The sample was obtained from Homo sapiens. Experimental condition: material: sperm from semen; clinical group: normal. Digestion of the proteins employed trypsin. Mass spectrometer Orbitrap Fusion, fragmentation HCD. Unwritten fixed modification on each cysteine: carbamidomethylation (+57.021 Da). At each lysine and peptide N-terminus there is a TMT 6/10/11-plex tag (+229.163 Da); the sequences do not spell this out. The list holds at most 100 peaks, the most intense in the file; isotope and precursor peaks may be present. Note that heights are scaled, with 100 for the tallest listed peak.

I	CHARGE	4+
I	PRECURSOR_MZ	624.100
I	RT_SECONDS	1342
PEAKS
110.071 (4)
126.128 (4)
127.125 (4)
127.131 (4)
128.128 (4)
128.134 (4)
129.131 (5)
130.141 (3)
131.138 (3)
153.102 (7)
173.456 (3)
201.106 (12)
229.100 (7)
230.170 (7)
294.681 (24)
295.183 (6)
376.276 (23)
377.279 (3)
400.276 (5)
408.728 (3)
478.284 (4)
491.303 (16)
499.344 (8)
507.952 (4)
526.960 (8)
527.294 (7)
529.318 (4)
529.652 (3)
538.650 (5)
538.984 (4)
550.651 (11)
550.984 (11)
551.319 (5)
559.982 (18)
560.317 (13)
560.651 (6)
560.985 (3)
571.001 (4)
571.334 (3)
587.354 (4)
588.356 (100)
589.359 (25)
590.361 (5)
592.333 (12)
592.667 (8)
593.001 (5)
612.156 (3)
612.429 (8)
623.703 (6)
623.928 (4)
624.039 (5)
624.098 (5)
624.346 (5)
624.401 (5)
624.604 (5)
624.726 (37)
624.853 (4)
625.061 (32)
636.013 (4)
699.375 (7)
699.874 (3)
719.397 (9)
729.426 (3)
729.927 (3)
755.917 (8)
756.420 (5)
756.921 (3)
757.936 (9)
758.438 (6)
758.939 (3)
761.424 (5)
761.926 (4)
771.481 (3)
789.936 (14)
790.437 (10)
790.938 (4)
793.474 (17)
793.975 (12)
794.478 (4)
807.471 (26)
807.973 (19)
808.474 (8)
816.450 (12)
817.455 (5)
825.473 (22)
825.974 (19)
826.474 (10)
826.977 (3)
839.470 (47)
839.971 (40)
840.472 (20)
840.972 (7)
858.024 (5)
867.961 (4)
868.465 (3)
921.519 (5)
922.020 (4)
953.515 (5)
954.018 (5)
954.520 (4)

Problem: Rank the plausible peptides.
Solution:
1) AVVLM[Oxidation]SHLGRPDGVPMPDK 99%

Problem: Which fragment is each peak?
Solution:
110.071,H immonium
126.128,reporter ion
127.125,reporter ion
127.131,reporter ion
128.128,reporter ion
128.134,reporter ion
129.131,reporter ion
130.141,reporter ion
131.138,reporter ion
201.106,internal PM-CO
229.100,internal PM
230.170,cleaved tag
294.681,y3++
295.183,y3++ M+1
376.276,y1
377.279,y1 M+1
400.276,b2
408.728,y5++
491.303,y2
499.344,b3
507.952,b12+++
526.960,b13+++
527.294,b13+++ M+1
559.982,b14+++
560.317,b14+++ M+1
560.651,b14+++ M+2
560.985,b14+++ M+3
588.356,y3
589.359,y3 M+1
590.361,y3 M+2
592.333,b15+++
592.667,b15+++ M+1
593.001,b15+++ M+2
612.429,b4
624.098,parent++++
624.346,parent++++ M+1
636.013,b16+++
699.375,y11++
699.874,y11++ M+1
719.397,y4
755.917,y12++
756.420,y12++ M+1
756.921,y12++ M+2
761.424,b12++
761.926,b12++ M+1
789.936,b13++
790.437,b13++ M+1
790.938,b13++ M+2
816.450,y5
817.455,y5 M+1
839.470,b14++
839.971,b14++ M+1
840.472,b14++ M+2
840.972,b14++ M+3
867.961,y14++
868.465,y14++ M+1
953.515,b16++
954.018,b16++ M+1
954.520,b16++ M+2

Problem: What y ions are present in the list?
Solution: y1, y2, y3, y4, y5, y11, y12 and y14.

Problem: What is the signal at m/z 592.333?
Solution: It is b15+++ at m/z 592.333: the first 15 residues (AVVLMSHLGRPDGVP), charge 3+.